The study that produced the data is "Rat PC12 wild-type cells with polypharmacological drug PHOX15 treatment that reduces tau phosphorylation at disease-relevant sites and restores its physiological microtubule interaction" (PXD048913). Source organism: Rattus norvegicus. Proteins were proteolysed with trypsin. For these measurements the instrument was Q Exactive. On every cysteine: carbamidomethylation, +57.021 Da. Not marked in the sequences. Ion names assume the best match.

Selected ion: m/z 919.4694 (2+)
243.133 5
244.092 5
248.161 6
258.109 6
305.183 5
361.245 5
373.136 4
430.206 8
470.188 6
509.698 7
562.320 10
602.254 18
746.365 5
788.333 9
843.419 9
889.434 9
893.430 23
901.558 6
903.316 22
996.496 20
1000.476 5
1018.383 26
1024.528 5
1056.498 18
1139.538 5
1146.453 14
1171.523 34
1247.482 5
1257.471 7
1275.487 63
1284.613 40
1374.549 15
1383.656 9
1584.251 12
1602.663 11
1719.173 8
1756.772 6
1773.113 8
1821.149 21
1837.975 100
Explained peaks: 248.16 = y_2, 361.25 = y_3, 1024.53 = y_8, 1000.48 = b_8
Peptide call: KEENLAEWYSQVITK
How sure: highly likely, 90%
Modified residues: none
Precursor error: -0.8 ppm
Intensity explained: 3%
Observed mass: 1836.924 Da